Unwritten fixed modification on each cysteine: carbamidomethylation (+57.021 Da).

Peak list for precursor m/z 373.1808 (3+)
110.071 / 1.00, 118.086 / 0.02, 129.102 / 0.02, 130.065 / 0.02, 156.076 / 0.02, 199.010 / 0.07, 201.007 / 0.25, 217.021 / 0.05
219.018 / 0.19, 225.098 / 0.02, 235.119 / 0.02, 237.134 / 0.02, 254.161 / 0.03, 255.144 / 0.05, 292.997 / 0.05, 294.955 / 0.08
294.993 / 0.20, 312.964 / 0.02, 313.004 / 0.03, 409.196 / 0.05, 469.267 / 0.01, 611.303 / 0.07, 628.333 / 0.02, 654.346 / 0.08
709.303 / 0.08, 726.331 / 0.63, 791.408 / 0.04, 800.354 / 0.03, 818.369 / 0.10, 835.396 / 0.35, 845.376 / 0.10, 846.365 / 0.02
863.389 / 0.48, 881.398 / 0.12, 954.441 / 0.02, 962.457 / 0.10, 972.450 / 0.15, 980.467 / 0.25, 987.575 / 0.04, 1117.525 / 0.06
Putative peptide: PRGWNDHVH
Match confidence: probable, 85%
Other possibilities: something else - outside chance, 15%
Modifications: none
Theoretical neutral mass: 1116.5213 Da
Mass error: -0.7 ppm
Intensity explained: 60%
Observed mass: 1116.521 Da
Order not shown by the fragments: P1-R2, G3-N5
Labelled peaks: immonium H at 110.071, y1 at 156.076, b2-17 at 237.134, b2 at 254.161, y2 at 255.144, b5 at 611.303, b6-17 at 709.303, b6 at 726.331, a7 at 835.396, b7-18 at 845.376, b7-17 at 846.365, b7 at 863.389, b8 at 962.457, precursor at 1117.525

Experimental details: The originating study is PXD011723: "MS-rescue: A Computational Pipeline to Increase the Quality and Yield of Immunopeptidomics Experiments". Sample organism: Homo sapiens. No protease was added before measurement. Instrument of acquisition: Orbitrap Fusion Lumos.